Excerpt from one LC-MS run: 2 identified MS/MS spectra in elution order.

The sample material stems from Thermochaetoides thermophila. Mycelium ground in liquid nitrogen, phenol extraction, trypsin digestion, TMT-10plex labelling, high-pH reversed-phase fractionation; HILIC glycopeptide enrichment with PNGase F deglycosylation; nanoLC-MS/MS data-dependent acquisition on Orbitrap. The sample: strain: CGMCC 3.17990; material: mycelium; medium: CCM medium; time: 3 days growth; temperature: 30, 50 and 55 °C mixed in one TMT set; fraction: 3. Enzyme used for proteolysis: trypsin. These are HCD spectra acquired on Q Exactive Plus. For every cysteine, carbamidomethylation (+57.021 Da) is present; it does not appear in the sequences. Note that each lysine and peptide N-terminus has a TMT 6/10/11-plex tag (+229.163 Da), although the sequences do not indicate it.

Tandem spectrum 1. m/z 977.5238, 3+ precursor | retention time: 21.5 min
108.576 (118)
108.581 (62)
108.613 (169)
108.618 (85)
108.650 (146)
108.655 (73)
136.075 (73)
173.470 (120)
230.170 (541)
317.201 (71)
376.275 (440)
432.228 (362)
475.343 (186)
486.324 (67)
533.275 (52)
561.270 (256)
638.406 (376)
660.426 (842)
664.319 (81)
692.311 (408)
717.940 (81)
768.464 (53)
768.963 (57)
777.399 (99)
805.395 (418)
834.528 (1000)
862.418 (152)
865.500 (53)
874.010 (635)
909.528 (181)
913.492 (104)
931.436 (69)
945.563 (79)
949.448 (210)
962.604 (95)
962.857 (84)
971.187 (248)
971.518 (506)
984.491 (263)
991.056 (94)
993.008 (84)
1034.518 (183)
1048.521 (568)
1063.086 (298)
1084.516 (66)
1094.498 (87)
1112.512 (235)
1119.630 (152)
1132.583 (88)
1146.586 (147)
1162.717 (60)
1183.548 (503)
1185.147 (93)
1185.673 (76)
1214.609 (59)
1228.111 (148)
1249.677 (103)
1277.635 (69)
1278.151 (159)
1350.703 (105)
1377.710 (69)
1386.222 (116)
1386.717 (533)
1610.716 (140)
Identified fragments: y1+ (376.275); y2+ (475.343); y3+ (638.406); y5+ (834.528); y7++ (660.426); y8++ (717.940); y9++ (768.464); y11++ (874.010); y12++ (909.528); y13++ (991.056); y15++ (1063.086); y16++ (1119.630); y17++ (1185.147); y18++ (1249.677); b1+ (317.201); b2+ (432.228); b3+ (561.270); b4+ (692.311); b5+ (805.395); b6+ (862.418); b7+ (949.448); b8+ (1112.512); b9+ (1183.548); b13+ (1610.716); b14++ (984.491); b15++ (1048.521); b17++ (1146.586); b18++ (1228.111); b19++ (1277.635); y6-NH3+ (945.563); y11-NH3++ (865.500); b7-H2O+ (931.436); b8-H2O+ (1094.498); a3+ (533.275); a4+ (664.319); a5+ (777.399); a8+ (1084.516); precursor-H2O+++ (971.187); precursor-NH3+++ (971.518); internal KQ (486.324); internal PNTDKQ (913.492); Imm-Y (136.075); tag ion (230.170); y9++ isotope (768.963)
Assignment: SDEMIGSYAPNTDKQPVYVK via the M+1 peak, probability 99%
Modifications: only the fixed ones
Source protein: Rho GDP-dissociation inhibitor-like protein (CTHT_0036910, G0S7N0)
Taxon: Chaetomium thermophilum
Precursor neutral mass: 2929.550 Da (M+1 peak)

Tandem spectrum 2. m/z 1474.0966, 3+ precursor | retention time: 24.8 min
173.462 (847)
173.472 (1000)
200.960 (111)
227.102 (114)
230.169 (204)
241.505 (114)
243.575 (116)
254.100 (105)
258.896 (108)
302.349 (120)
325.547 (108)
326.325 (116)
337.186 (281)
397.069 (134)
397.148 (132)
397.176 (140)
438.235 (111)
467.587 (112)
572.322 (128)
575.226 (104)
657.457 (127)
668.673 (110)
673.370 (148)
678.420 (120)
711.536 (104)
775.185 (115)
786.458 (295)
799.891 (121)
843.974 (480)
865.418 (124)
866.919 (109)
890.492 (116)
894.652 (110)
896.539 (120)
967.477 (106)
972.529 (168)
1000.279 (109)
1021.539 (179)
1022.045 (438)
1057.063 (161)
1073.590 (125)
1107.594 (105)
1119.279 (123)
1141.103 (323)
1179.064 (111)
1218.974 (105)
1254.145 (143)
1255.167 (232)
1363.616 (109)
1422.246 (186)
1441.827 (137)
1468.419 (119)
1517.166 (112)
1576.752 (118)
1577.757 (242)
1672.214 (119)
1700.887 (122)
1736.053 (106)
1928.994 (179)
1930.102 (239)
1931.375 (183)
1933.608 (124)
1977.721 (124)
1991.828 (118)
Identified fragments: y11++ (843.974); y14++ (1021.539); y15++ (1057.063); y17++ (1141.103); y19++ (1254.145); y23++ (1422.246); b3+ (572.322); b4+ (673.370); b5+ (786.458); b6+ (972.529); b7+ (1073.590); b12+ (1576.752); internal PPAA (337.186); tag ion (230.169); y14++ isotope (1022.045); b12+ isotope (1577.757)
Assignment: DNLTLWTSSEAEPPAAPEPAAPEEPKQEAAAEEQK via the M+1 peak, probability 90%
Modifications: only the fixed ones
Source protein: Putative 14-3-3 protein (CTHT_0054410, G0SBQ5)
Taxon: Chaetomium thermophilum
Precursor neutral mass: 4419.268 Da (M+1 peak)